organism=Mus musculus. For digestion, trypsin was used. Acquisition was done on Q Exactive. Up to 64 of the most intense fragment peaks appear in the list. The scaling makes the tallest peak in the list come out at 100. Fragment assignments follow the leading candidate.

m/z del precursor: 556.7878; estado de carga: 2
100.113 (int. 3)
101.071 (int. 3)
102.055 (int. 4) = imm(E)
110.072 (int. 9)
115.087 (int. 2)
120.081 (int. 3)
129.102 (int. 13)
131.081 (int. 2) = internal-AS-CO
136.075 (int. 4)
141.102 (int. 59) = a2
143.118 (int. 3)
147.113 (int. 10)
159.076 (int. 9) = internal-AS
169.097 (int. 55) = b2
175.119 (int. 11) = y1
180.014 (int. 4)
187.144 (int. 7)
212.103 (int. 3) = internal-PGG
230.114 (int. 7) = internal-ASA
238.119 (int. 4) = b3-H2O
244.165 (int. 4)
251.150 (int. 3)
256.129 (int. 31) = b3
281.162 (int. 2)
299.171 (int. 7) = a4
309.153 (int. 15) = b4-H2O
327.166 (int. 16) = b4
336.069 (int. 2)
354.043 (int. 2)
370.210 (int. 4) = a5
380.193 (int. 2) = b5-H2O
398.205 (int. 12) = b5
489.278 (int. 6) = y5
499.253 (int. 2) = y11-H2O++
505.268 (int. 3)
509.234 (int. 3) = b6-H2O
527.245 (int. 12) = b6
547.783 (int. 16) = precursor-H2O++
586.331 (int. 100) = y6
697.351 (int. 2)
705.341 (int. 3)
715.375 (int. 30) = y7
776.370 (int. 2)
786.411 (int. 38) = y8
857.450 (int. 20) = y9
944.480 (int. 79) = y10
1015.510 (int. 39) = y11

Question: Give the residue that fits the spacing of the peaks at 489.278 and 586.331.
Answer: The match is proline (P): gap 97.053, residue mass 97.053.

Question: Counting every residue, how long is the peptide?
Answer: Peptide length = 12 residues.

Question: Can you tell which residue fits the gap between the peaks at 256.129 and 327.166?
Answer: The match is alanine (A): gap 71.037, residue mass 71.037.

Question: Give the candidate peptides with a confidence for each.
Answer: PASAAEPGGSLR - very strong

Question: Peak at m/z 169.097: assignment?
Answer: mz=169.097; ion=b2; description=the first 2 residues (PA), charge 1+

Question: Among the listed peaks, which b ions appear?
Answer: b2, b3, b4, b5 and b6.

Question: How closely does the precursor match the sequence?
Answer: A theoretical m/z of 556.7884 puts the error at -1.0 ppm.